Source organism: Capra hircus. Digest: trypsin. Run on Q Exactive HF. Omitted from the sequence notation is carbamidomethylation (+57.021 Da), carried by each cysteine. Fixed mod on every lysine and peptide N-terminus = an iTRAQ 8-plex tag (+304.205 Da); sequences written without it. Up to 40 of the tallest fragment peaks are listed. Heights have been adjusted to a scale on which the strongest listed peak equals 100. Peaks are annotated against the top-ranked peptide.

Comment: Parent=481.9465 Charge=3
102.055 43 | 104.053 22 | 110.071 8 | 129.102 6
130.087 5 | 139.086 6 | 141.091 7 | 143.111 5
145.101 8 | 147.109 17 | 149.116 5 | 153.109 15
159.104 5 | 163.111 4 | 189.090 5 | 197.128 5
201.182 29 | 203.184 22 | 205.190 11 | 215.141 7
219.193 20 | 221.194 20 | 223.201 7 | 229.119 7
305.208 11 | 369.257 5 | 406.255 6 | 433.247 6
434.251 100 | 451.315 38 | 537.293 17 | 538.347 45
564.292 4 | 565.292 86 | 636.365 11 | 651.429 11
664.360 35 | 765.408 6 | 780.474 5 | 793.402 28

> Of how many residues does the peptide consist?
7 residues.

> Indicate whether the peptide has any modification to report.
No, there is none to report.

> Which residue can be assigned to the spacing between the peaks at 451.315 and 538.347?
Difference 87.032, in line with serine (S) (residue mass 87.032).

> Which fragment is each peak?
451.315 y1 +K
538.347 y2 +S
651.429 y3 +L
780.474 y4 +E
434.251 b1 +E
565.292 b2 +M
664.360 b3 +V
793.402 b4 +E
406.255 a1
537.293 a2
636.365 a3
765.408 a4
229.119 internal VE
102.055 imm E
104.053 imm M

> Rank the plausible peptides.
EMVELSK [very high, 99%]

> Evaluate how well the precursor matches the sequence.
Calculation gives m/z 481.9494, hence an error of -6.1 ppm.

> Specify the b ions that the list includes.
b1, b2, b3 and b4.

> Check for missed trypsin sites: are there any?
Missed sites: 0.